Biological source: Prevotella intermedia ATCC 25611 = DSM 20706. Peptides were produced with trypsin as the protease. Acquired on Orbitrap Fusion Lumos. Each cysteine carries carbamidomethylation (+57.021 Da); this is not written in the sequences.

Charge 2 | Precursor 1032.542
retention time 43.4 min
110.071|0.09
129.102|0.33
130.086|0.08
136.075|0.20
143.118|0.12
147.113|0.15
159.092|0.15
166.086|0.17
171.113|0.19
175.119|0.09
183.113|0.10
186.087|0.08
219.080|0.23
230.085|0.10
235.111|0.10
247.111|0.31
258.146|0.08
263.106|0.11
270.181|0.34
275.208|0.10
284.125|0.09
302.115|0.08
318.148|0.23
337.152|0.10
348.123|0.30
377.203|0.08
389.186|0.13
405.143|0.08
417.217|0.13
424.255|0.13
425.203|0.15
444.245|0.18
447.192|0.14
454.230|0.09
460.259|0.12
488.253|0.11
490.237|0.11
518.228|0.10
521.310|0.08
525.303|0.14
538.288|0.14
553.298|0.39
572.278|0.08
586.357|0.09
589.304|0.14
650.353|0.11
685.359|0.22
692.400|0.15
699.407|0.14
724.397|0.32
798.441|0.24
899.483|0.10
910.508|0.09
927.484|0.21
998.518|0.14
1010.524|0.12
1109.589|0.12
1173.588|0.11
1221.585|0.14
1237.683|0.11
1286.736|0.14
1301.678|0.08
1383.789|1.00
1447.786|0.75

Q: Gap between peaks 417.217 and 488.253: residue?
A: Between the peaks lies a gap of 71.036, matching alanine (A), for which the residue mass is 71.037.

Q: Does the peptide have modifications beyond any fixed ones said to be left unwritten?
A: Yes - oxidation on M4 and oxidation on M15.

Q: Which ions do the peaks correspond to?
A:
y1: 147.113
y2: 275.208
y4: 521.310
y5: 650.353
y7: 910.508
y12: 1447.786
y12^2: 724.397
b2: 171.113
b3: 270.181
b4: 417.217
b5: 488.253
y1-H2O: 129.102
y1-NH3: 130.086
y5-CH4SO: 586.357
y11-CH4SO: 1286.736
y12-CH4SO: 1383.789
y12-CH4SO^2: 692.400
b5-CH4SO: 424.255
b6-CH4SO: 553.298
a2: 143.118
a5: 460.259
internal VM(+15.99)A: 318.148
internal M(+15.99)AE: 348.123
internal EPPT: 425.203
internal VM(+15.99)AE: 447.192
internal PPTEL: 538.288
internal PPTELF: 685.359

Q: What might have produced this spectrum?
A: GIVM(+15.99)AEPPTELFIEM(+15.99)VKK
Match probability: 0.99
Next best: none

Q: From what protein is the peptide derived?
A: Branched-chain-amino-acid aminotransferase (CTM46_07670, A0A2D3LL40), residues 87 to 104; number of other genes with the same peptide: 10.

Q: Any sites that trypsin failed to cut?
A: Yes: after K17 (1 in all).

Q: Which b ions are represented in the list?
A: b2, b3, b4 and b5.